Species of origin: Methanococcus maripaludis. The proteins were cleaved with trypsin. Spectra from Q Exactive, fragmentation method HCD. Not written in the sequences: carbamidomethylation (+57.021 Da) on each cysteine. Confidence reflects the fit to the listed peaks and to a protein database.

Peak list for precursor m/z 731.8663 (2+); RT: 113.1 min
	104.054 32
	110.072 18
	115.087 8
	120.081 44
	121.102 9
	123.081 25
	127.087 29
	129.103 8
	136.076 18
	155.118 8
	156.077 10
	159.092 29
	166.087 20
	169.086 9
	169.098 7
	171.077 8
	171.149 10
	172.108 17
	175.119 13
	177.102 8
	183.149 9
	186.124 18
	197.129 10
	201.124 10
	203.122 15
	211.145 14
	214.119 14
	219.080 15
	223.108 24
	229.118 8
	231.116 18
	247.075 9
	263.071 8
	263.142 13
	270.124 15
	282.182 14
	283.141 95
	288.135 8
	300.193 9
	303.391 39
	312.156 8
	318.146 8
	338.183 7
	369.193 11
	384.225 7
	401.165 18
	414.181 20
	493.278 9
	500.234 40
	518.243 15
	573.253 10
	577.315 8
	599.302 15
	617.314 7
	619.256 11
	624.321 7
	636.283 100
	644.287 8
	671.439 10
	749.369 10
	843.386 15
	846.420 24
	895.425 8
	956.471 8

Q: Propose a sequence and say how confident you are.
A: VMWTVPLPGQMGF
Assignment confidence: confident, 99%

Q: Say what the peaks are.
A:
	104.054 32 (immonium M)
	110.072 18 (?)
	115.087 8 (?)
	120.081 44 (immonium F)
	121.102 9 (?)
	123.081 25 (?)
	127.087 29 (?)
	129.103 8 (?)
	136.076 18 (?)
	155.118 8 (?)
	156.077 10 (?)
	159.092 29 (immonium W)
	166.087 20 (y1)
	169.086 9 (?)
	169.098 7 (?)
	171.077 8 (?)
	171.149 10 (?)
	172.108 17 (?)
	175.119 13 (?)
	177.102 8 (?)
	183.149 9 (?)
	186.124 18 (?)
	197.129 10 (?)
	201.124 10 (?)
	203.122 15 (a2)
	211.145 14 (?)
	214.119 14 (?)
	219.080 15 (?)
	223.108 24 (y2)
	229.118 8 (?)
	231.116 18 (b2)
	247.075 9 (?)
	263.071 8 (?)
	263.142 13 (?)
	270.124 15 (?)
	282.182 14 (?)
	283.141 95 (PGQ internal)
	288.135 8 (?)
	300.193 9 (?)
	303.391 39 (?)
	312.156 8 (?)
	318.146 8 (?)
	338.183 7 (?)
	369.193 11 (?)
	384.225 7 (?)
	401.165 18 (?)
	414.181 20 (PGQM internal)
	493.278 9 (PLPGQ internal)
	500.234 40 (b4-H2O)
	518.243 15 (b4)
	573.253 10 (?)
	577.315 8 (?)
	599.302 15 (b5-H2O)
	617.314 7 (b5)
	619.256 11 (y6-NH3)
	624.321 7 (PLPGQM internal)
	636.283 100 (y6)
	644.287 8 (?)
	671.439 10 (?)
	749.369 10 (y7)
	843.386 15 (?)
	846.420 24 (y8)
	895.425 8 (?)
	956.471 8 (?)